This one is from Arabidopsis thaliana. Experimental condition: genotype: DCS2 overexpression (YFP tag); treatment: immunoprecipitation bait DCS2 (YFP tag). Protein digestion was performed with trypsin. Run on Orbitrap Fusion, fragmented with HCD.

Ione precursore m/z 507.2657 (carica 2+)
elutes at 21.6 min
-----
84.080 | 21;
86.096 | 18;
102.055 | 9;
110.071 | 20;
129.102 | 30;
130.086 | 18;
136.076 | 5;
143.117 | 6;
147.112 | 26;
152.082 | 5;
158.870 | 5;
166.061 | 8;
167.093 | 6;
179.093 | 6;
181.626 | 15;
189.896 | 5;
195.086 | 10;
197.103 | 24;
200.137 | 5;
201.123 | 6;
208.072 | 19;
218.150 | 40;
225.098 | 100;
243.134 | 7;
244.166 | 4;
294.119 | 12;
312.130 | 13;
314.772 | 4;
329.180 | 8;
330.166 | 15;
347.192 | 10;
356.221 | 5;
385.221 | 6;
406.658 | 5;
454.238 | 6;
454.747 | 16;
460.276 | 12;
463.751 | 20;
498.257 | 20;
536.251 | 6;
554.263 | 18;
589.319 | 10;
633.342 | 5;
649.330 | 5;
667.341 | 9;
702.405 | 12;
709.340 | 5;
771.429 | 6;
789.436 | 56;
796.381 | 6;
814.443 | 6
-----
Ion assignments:
- 147.112: y1 +K
- 218.150: y2 +A
- 347.192: y3 +E
- 460.276: y4 +L
- 589.319: y5 +E
- 702.405: y6 +I
- 789.436: y7 +S
- 463.751: y8^2 +H
- 225.098: b2 +SH
- 312.130: b3 +S
- 554.263: b5 +IE
- 667.341: b6 +L
- 796.381: b7 +E
- 129.102: y1-H2O
- 130.086: y1-NH3
- 200.137: y2-H2O
- 201.123: y2-NH3
- 329.180: y3-H2O
- 330.166: y3-NH3
- 771.429: y7-H2O
- 454.747: y8-H2O^2
- 294.119: b3-H2O
- 536.251: b5-H2O
- 649.330: b6-H2O
- 197.103: a2
- 498.257: precursor-H2O^2
- 243.134: internal IE
- 84.080: imm(K-NH3)
- 86.096: imm(L/I)
- 102.055: imm(E)
- 110.071: imm(H)
Peptide call: SHSIELEAK (confidence 99%)
Modified residues: none | Theoretical neutral mass: 1012.5189 Da | Matched intensity: 81% | Backbone bonds with an ion: 8 of 8 | Neutral mass: 1012.517 Da | Cleavage: one end was not made by the enzyme | Order not shown by the fragments: none